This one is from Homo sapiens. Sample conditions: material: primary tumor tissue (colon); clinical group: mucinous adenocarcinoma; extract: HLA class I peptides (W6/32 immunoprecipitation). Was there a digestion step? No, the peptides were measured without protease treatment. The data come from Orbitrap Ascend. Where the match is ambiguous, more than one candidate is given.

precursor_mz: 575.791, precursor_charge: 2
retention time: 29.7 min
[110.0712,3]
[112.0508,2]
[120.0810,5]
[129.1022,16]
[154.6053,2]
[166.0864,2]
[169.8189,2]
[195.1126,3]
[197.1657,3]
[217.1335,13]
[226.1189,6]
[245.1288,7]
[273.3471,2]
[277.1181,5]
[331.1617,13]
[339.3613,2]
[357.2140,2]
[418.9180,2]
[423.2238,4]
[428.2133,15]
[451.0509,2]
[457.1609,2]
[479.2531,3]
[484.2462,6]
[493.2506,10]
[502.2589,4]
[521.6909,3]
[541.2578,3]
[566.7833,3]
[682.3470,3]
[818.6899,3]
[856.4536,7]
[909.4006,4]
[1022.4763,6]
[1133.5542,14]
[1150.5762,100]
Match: KIDEQNKEF (prob. 0.99)
Modified residues: none | Calculated monoisotopic mass: 1149.5666 Da | Bond coverage: 6 of 8 | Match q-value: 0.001
Explained peaks:
166.0864	y1
423.2238	y3
909.4006	y7
1022.4763	y8
357.2140	b3
856.4536	b7
493.2506	b8²⁺
277.1181	y2-H2O
484.2462	b8-H2O²⁺
566.7833	p-H2O²⁺
1150.5762	p
120.0810	imm F